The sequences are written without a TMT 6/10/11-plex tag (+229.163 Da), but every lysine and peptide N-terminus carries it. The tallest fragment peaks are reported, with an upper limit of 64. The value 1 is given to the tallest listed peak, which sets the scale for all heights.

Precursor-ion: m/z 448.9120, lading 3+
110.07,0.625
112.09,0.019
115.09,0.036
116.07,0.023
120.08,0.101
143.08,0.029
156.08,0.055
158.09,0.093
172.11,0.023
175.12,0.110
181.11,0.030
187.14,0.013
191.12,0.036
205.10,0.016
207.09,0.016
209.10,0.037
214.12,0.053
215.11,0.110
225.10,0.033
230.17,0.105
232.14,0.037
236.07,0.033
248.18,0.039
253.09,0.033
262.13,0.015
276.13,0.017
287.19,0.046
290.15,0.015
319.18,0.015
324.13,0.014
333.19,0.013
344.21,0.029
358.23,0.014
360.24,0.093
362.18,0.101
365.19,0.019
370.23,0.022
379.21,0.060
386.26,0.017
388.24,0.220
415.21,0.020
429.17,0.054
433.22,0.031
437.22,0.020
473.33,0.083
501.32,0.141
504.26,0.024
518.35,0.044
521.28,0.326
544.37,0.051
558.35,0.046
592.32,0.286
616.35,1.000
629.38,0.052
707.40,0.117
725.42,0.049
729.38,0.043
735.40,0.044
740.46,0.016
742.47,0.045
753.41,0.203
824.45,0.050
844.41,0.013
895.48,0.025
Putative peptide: GTIDHAAAFGR 99%
Elemental formula: C56[13C]4H94N17[15N]O17
Cleavages seen: 10 of 10
Neutral mass: 1343.714 Da
Ion assignments:
- b4, 616.35
- imm(H), 110.07
- y5, 521.28
- y6, 592.32
- b2, 388.24
- b5, 753.41
- b3, 501.32
- y1, 175.12
- y2-17, 215.11
- intact tag, 230.17
- y3-17, 362.18
- imm(F), 120.08
- a2, 360.24
- y1-17, 158.09
- a3, 473.33
- y3, 379.21
- int AAA, 214.12
- b6, 824.45
- a5, 725.42
- b1, 287.19
- b5-18, 735.40
- y7, 729.38
- int HA, 209.10
- y2, 232.14
- int AA-28, 115.09
- int DH, 253.09
- int DH-28, 225.10
- y4-17, 433.22
- int HA-28, 181.11
- int AA, 143.08
- b7, 895.48
- y5-17, 504.26
- b2-18, 370.23
- int IDHA, 437.22
- imm(R-17), 112.09
- y7^2, 365.19
- int AFG, 276.13
- int FG, 205.10
- int AAF, 290.15
- int DHA, 324.13
- y8, 844.41

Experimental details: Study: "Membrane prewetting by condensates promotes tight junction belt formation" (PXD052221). The sample was prepared from Canis lupus familiaris. APEX2 biotin-phenol labelling, SP3 digestion with trypsin, TMT10plex labelling, high-pH fractionation into 6 fractions, nanoLC on Orbitrap Fusion Lumos, data-dependent acquisition. Sample details: strain: MDCK-II. Cleavage enzyme: trypsin. Measurements were performed with Orbitrap Fusion Lumos as the instrument.